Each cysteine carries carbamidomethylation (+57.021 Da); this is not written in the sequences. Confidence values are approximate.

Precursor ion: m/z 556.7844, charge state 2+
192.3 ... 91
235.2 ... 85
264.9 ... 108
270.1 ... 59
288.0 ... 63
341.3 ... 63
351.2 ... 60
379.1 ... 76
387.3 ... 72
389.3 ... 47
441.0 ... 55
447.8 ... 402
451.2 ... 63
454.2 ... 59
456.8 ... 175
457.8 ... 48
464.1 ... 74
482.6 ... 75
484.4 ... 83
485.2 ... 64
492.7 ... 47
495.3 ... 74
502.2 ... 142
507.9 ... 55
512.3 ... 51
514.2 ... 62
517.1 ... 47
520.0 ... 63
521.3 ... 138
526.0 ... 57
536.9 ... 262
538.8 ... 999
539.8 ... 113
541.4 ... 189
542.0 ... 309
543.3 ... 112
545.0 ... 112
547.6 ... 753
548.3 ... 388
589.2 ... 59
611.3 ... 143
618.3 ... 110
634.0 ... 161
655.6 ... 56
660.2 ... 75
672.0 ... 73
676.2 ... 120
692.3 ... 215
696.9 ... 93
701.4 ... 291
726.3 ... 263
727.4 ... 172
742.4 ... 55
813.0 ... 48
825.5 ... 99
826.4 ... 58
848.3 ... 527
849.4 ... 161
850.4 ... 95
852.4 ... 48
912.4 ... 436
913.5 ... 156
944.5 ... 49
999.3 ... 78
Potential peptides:
#1 LSSVDPYFGK	confident, 99%
Modified residues: none | Monoisotopic mass: 1111.5550 Da | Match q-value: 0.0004 | Protein: UDP-arabinopyranose mutase (KP509_33G002800, A0A8T2QLW3) | Protein positions: 329-338 | Taxon: Ceratopteris richardii | Observed mass: 1111.554 Da | Residues whose order the peaks leave open: F8-K10
Peak labels: b3-H2O = 270.1 | b3 = 288.0 | y3 = 351.2 | b4 = 387.3 | y8-H2O++ = 447.8 | y8++ = 456.8 | b5 = 502.2 | y4 = 514.2 | precursor-H2O++ = 547.6 | y5 = 611.3 | y6 = 726.3 | y7 = 825.5 | y7 iso1 = 826.4 | y8 = 912.4 | y8 iso1 = 913.5 | y9 = 999.3

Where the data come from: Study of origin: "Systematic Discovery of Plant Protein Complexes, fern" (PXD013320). Species: Ceratopteris richardii. Sample details: run type: fraction series; material: frond extract; extract: native extract, size exclusion chromatography. Cleaved with trypsin. The spectra were recorded on Orbitrap Fusion. Fragment tolerance: 0.5 m/z.